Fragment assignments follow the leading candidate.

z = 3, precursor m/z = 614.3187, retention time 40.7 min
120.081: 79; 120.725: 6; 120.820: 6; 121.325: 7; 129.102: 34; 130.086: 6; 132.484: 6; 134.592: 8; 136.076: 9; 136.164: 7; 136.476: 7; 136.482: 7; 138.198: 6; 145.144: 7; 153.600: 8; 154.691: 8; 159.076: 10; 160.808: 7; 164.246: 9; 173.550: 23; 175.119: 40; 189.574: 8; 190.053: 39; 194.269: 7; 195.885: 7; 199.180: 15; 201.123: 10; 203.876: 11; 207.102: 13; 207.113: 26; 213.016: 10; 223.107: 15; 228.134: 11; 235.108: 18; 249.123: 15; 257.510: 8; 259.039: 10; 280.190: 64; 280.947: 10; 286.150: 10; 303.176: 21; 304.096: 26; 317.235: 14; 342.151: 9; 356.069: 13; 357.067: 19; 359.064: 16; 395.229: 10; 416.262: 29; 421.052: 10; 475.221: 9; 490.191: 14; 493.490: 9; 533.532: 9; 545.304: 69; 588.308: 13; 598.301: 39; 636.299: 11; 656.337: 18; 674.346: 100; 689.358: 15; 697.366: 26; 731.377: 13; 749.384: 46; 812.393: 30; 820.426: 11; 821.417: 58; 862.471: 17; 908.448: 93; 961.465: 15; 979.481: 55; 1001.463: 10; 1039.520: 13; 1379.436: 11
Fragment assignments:
y1	175.119
y2	303.176
y3	416.262
y4	545.304
y5	674.346
y6	821.417
y7	908.448
y8	979.481
b7	749.384
b8	862.471
y2-NH3	286.150
y5-H2O	656.337
y8-H2O	961.465
b7-H2O	731.377
internal SA	159.076
internal FS-CO	207.113
internal FS	235.108
Imm-F	120.081
Ranking:
#1 IKDFSSALASFEELQR (99%)
Explained intensity: 48%
Backbone bonds with an ion: 9 of 15
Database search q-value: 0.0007
Neutral mass: 1839.934 Da
Order taken from the database: I1-A7

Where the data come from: Proteolysis was carried out with trypsin. MS instrument: Orbitrap Fusion.